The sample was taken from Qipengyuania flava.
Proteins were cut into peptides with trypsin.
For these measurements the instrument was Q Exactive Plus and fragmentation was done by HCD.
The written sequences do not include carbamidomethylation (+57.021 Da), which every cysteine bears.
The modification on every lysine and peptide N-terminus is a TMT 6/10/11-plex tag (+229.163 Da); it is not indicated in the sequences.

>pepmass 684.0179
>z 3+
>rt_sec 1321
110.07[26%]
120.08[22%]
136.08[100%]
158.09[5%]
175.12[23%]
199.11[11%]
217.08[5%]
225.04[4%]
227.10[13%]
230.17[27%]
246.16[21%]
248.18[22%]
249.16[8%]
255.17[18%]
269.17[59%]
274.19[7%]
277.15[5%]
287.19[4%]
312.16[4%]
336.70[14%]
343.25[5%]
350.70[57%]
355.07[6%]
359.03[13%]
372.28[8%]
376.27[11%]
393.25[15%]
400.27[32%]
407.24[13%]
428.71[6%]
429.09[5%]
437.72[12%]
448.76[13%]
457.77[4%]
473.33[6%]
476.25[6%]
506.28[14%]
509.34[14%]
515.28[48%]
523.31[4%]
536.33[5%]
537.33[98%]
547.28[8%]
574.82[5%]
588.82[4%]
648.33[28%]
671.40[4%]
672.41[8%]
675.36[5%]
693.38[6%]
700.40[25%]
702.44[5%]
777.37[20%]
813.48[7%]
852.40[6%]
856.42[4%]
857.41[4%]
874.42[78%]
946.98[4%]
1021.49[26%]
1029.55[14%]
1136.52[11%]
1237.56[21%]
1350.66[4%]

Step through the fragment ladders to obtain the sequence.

The precursor sits at m/z 684.0179 with charge 3+, so the neutral mass is 2049.032 Da.

y series, read from the C-terminus, beginning at water plus a proton (19.018):
y1 175.12: +156.10 = R
y2 246.16: +71.04 = A
y4 476.25: +230.09 = possibly E + T, or M + V (order not shown)
y5 547.28: +71.03 = A
y6 648.33: +101.05 = T
y7 777.37: +129.04 = E
y8 874.42: +97.05 = P
y9 1021.49: +147.07 = F
y10 1136.52: +115.03 = D
y11 1237.56: +101.04 = T
y12 1350.66: +113.10 = L/I
From the final y ion to the whole peptide (MH+): 699.38 = a stretch that the mass alone does not identify

b-ion ladder, read starting at the N-terminus, from a single proton (1.007):
b1 287.19: +286.18 = G with the terminal +229.16
b2 400.27: +113.08 = L/I
b3 537.33: +137.06 = H
b4 700.40: +163.07 = Y
b5 813.48: +113.08 = L/I
b7 1029.55: +216.07 = possibly D + T, or E + S (order not shown)

Reading, N- to C-terminus: GLHYLTDFPETA[230.09 Da]AR (unresolved stretches are given as masses). L is written for L/I.

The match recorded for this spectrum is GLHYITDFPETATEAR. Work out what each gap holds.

230.09: TE, 230.090 by calculation
Calculated mass 2049.037 Da; observed 2049.032 Da.

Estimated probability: 99%
Matched peaks:
| m/z | ion |
|---|---|
| 110.07 | immonium H |
| 120.08 | immonium F |
| 136.08 | immonium Y |
| 158.09 | y1-NH3+ |
| 175.12 | y1+ |
| 199.11 | int(PE-CO) |
| 217.08 | int(TD) |
| 227.10 | int(PE) |
| 230.17 | cleaved tag |
| 246.16 | y2+ |
| 249.16 | int(YI-CO) |
| 269.17 | b3++ |
| 277.15 | int(YI) |
| 287.19 | b1+ |
| 350.70 | b4++ |
| 372.28 | a2+ |
| 400.27 | b2+ |
| 407.24 | b5++ |
| 428.71 | y8-H2O++ |
| 437.72 | y8++ |
| 448.76 | b6-H2O++ |
| 457.77 | b6++ |
| 476.25 | y4+ |
| 506.28 | b7-H2O++ |
| 509.34 | a3+ |
| 515.28 | b7++ |
| 537.33 | b3+ |
| 547.28 | y5+ |
| 588.82 | b8++ |
| 648.33 | y6+ |
| 700.40 | b4+ |
| 777.37 | y7+ |
| 813.48 | b5+ |
| 874.42 | y8+ |
| 1021.49 | y9+ |
| 1029.55 | b7+ |
| 1136.52 | y10+ |
| 1237.56 | y11+ |
| 1350.66 | y12+ |